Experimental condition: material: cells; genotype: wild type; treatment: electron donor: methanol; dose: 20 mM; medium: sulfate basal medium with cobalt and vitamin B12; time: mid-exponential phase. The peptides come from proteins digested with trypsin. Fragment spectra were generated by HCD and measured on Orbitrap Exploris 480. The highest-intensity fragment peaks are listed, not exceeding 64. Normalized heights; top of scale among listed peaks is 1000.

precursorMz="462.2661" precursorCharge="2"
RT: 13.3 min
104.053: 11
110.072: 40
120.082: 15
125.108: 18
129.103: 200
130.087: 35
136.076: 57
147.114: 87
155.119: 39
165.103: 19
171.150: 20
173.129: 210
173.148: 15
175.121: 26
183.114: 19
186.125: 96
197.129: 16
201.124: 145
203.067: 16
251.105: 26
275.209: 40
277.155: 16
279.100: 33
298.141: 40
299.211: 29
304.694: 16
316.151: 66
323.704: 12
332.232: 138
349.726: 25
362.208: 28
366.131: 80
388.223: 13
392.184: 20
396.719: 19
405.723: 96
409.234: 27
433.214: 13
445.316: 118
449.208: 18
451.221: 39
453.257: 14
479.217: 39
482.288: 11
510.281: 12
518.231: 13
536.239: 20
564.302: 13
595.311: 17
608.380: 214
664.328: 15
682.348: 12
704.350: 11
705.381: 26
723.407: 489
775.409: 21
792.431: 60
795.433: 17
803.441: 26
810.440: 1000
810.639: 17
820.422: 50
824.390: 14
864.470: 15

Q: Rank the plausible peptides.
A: LSDYLGKK
Confidence: confident

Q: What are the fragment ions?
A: 147.114: y1+, 275.209: y2+, 332.232: y3+, 445.316: y4+, 608.380: y5+, 304.694: y5++, 723.407: y6+, 362.208: y6++, 810.440: y7+, 405.723: y7++, 201.124: b2+, 316.151: b3+, 479.217: b4+, 129.103: y1-H2O+, 130.087: y1-NH3+, 792.431: y7-H2O+, 396.719: y7-H2O++, 183.114: b2-H2O+, 298.141: b3-H2O+, 173.129: a2+, 451.221: a4+, 453.257: p-H2O++, 186.125: internal GK, 203.067: internal SD, 251.105: internal DY-CO, 277.155: internal YL, 279.100: internal DY, 299.211: internal LGK, 366.131: internal SDY, 392.184: internal DYL, 449.208: internal DYLG, 136.076: Imm-Y

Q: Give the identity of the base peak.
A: It is y7+ at m/z 810.440: the last 7 residues (SDYLGKK), charge 1+.

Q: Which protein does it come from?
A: Peroxiredoxin (C3Y92_16240, A0A4P6HPK4, Solidesulfovibrio carbinolicus), residues 75 to 82.

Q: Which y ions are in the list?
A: y1, y2, y3, y4, y5, y6 and y7.